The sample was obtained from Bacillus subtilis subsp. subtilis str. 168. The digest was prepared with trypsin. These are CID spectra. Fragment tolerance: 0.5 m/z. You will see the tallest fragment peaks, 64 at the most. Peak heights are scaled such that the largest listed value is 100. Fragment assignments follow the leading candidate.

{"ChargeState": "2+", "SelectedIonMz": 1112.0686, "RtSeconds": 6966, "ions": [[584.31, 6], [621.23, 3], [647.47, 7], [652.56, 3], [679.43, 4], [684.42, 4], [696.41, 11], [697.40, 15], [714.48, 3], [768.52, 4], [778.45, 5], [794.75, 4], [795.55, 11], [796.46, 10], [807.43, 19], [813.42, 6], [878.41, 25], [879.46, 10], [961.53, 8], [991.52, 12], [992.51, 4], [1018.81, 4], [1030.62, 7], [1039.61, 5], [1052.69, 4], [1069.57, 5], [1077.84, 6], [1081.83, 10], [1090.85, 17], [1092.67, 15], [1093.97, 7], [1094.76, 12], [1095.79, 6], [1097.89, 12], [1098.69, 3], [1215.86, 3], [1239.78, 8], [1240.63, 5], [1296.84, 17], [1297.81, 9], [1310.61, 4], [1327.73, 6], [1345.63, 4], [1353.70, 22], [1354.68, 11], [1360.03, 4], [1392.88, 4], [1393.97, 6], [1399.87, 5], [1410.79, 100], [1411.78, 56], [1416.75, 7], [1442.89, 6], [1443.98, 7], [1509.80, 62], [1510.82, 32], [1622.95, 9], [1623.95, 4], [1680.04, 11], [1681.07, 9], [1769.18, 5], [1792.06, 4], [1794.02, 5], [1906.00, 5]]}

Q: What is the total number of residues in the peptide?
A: 24 amino acid residues.

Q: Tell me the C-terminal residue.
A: Residue: lysine (K).

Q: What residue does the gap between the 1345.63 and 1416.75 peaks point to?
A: With a residue mass of 71.04, alanine (A) matches the gap of 71.12.

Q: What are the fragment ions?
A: {"647.47": "y7", "807.43": "y8", "878.41": "y9", "991.52": "y10", "1092.67": "y11", "1239.78": "y12", "1296.84": "y13", "1353.70": "y14", "1410.79": "y15", "1509.80": "y16", "1622.95": "y17", "1680.04": "y18", "1794.02": "y19", "961.53": "y21^2+", "714.48": "b8", "813.42": "b9", "1345.63": "b15", "1416.75": "b16", "1792.06": "b20", "1392.88": "y15-18", "584.31": "b7-17", "696.41": "b8-18", "697.40": "b8-17", "795.55": "b9-18", "1215.86": "b14-17", "1327.73": "b15-18", "1399.87": "b16-17", "879.46": "y9 iso1", "992.51": "y10 iso1", "1240.63": "y12 iso1", "1297.81": "y13 iso1", "1354.68": "y14 iso1", "1411.78": "y15 iso1", "1510.82": "y16 iso1", "1623.95": "y17 iso1", "1681.07": "y18 iso1"}

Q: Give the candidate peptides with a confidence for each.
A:
1. GMLGANGIVGGGFTLAC[Carbamidomethyl]GSALTAK: confident

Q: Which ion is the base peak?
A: The ion y15 accounts for m/z 1410.79: the last 15 residues (GGGFTLACGSALTAK), charge 1+.

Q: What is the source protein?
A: Acetoin:2,6-dichlorophenolindophenol oxidoreductase subunit alpha (acoA, O31404), residues 116 to 139.

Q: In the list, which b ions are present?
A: b8, b9, b15, b16 and b20.